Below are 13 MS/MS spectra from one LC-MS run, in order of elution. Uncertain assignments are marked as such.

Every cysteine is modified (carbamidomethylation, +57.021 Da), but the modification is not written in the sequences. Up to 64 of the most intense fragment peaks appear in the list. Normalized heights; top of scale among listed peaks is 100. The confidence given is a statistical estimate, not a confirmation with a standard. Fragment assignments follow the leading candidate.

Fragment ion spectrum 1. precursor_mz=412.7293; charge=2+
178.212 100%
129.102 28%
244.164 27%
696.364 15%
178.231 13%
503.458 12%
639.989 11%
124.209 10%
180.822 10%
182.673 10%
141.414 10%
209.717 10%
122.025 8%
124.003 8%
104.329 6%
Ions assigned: {"y2": 244.16, "y6": 696.36, "y1-18": 129.10}
Rank 1: KSYTTPK
Reliability: 0.65
Close rivals: n/a

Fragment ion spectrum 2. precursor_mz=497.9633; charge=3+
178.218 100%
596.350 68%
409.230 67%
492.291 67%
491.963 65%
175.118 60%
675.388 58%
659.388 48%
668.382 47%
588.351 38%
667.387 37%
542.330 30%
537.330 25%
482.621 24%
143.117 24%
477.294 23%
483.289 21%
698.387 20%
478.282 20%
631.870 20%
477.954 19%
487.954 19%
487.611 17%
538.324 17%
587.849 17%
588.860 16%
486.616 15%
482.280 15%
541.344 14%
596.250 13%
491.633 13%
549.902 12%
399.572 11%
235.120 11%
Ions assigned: none
Rank 1: no peptide assigned

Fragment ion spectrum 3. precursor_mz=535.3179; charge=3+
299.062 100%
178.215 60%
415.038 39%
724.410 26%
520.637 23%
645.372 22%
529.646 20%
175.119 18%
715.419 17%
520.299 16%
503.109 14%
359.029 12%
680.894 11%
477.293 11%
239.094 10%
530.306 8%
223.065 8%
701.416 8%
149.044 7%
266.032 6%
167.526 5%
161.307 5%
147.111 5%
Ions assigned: none
Rank 1: no reliable match

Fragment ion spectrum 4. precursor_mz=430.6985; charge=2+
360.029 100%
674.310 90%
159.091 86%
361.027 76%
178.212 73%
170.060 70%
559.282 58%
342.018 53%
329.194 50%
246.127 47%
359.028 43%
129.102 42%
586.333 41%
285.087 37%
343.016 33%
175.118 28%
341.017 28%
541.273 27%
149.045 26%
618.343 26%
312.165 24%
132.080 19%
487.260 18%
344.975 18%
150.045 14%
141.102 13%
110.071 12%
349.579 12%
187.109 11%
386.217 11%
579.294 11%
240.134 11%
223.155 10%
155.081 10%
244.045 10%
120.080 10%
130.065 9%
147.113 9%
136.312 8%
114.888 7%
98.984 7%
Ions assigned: {"y1": 175.12, "y3": 329.19, "y5": 559.28, "y6": 674.31, "y3-17": 312.17, "y5-18": 541.27, "imm W": 159.09}
Rank 1: WDETPGR
Reliability: 0.80
Close rivals: n/a

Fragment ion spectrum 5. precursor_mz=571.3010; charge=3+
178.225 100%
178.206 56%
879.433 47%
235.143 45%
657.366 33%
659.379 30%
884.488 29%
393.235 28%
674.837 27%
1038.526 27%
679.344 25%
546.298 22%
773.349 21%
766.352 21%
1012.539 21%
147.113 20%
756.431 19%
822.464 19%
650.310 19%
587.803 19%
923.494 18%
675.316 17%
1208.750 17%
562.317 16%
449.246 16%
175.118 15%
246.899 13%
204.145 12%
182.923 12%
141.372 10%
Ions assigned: none
Rank 1: unassigned

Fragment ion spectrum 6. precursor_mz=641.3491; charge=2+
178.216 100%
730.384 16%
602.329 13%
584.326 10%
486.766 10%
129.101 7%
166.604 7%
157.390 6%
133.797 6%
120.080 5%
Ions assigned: {"y5": 602.33, "y6": 730.38, "y7(2+)": 486.77, "y5-18": 584.33}
Rank 1: (pyro)-QVVK(gg)QGLQER
Reliability: 0.90
Close rivals: n/a
Chemical formula: C54H92N18O18
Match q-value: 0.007

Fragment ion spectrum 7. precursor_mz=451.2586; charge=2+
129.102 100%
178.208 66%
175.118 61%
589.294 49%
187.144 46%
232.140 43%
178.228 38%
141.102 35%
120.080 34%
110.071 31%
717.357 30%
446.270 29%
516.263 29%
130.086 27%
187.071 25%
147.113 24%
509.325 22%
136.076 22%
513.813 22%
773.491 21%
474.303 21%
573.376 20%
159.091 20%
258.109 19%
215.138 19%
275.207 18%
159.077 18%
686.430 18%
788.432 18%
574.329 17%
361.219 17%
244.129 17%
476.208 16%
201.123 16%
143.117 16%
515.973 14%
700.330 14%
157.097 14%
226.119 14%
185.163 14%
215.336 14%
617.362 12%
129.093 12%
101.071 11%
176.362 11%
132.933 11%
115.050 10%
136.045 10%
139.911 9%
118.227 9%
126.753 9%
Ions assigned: {"y1": 175.12, "y3": 361.22, "y4": 474.30, "y5": 573.38, "b2": 187.07, "b3": 258.11, "a2": 159.08}
Rank 1: DAAAVLVSR
Reliability: 0.85
Close rivals: n/a
Chemical formula: C38H68N12O13
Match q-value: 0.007

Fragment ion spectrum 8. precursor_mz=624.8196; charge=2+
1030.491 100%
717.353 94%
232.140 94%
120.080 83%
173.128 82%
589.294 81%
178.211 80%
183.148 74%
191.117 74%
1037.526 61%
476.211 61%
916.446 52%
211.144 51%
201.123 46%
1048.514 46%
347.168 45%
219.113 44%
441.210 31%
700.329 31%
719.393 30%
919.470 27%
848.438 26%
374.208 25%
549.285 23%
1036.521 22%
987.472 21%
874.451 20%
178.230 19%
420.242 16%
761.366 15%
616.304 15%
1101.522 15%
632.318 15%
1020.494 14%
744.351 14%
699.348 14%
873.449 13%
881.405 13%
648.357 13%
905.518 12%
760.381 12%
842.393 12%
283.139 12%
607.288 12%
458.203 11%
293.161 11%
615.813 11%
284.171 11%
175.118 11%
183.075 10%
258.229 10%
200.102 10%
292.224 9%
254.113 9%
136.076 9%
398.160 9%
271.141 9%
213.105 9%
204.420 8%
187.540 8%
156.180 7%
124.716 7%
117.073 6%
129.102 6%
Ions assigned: none
Rank 1: no confident match

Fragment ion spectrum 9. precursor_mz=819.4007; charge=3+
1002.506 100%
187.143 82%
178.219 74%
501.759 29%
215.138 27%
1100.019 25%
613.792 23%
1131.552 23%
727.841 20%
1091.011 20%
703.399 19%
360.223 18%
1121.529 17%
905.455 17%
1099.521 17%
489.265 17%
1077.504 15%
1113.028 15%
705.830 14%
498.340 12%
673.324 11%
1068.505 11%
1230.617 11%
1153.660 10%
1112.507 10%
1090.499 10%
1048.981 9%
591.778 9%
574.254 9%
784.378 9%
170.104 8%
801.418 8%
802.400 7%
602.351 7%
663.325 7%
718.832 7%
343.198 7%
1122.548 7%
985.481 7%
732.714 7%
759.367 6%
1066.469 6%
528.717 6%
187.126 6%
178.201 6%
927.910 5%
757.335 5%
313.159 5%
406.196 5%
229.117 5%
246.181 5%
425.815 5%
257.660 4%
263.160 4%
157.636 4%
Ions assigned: none
Rank 1: unassigned

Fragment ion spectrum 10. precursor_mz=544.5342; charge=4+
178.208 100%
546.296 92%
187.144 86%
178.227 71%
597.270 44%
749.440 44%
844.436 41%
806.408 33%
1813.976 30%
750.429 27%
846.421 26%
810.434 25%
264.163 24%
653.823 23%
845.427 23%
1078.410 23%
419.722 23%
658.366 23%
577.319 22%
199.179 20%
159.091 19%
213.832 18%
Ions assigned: none
Rank 1: no reliable match

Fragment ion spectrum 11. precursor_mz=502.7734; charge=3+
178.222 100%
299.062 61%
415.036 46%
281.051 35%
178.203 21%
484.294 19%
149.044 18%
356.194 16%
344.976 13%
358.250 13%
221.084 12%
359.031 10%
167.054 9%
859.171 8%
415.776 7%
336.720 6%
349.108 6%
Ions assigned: none
Rank 1: none found

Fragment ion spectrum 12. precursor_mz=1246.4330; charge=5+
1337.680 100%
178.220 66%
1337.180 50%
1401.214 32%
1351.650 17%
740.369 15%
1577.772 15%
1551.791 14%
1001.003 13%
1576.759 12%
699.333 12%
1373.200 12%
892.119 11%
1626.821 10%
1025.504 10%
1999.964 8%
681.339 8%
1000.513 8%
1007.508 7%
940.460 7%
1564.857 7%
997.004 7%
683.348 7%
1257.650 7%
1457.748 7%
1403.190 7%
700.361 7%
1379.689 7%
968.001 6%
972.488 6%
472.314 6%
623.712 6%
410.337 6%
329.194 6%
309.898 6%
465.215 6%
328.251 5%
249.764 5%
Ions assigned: none
Rank 1: no reliable match

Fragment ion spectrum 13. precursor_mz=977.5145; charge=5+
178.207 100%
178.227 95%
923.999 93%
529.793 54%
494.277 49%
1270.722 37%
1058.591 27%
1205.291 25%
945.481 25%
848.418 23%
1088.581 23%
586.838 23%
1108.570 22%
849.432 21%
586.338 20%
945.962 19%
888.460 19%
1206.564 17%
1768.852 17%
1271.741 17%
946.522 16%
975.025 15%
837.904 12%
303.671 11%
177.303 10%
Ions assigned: none
Rank 1: no reliable match

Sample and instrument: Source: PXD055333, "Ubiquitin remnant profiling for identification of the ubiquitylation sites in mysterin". The sample is from Homo sapiens. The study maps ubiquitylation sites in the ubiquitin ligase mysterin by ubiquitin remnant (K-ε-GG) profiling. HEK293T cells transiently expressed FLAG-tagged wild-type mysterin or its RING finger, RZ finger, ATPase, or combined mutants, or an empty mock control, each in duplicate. Sample details: strain: HEK293T; material: cells; genotype: mysterin RING finger and ATPase mutant (H4014N/K2426A/K2775A) overexpression; extract: K-ε-GG ubiquitin remnant peptide enrichment. Protein digestion was performed with trypsin. Tandem mass spectra were obtained on Orbitrap Fusion Lumos by means of HCD fragmentation.